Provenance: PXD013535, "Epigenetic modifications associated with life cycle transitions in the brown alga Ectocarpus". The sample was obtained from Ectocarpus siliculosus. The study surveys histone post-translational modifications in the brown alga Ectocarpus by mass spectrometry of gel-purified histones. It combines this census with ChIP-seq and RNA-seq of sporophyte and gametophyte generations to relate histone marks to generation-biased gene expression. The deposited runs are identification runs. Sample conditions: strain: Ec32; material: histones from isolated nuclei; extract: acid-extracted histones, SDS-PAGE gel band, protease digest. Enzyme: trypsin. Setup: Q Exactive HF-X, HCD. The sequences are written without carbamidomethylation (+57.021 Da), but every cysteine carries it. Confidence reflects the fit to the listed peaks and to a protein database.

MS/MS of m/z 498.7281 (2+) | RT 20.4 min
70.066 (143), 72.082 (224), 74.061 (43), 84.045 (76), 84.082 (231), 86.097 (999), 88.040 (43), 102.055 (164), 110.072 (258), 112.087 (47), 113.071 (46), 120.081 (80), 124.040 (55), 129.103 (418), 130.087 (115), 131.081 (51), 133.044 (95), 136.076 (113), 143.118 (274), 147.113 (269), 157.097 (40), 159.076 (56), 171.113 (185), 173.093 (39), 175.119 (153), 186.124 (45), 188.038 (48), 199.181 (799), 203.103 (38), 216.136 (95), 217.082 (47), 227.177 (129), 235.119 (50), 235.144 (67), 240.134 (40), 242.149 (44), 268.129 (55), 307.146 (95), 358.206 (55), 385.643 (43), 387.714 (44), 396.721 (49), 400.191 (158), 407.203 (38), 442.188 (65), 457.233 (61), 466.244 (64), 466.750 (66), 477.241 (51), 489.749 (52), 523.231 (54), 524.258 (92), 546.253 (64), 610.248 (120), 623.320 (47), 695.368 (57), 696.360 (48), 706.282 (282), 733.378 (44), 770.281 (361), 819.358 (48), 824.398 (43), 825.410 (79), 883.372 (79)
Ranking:
1. IICSNM[Oxidation]DK (98%)
Monoisotopic mass: 995.4416 Da | Precursor error: +0.0 ppm | Share of listed intensity explained: 52% | Bond coverage: 4 of 7 | Source protein: Chaperone protein DnaK (dnaK, D1J774) | Residues: 105-112 | Protein's organism: Ectocarpus siliculosus
Fragment ions: {"147.11": "y1+", "610.25": "y5+", "770.28": "y6+", "385.64": "y6++", "883.37": "y7+", "442.19": "y7++", "227.18": "b2+", "129.10": "y1-H2O+", "130.09": "y1-NH3+", "546.25": "y5-CH4SO+", "706.28": "y6-CH4SO+", "199.18": "a2+", "84.08": "imm(K-NH3)", "86.10": "imm(L/I)", "88.04": "imm(D)", "133.04": "imm(C(cam))"}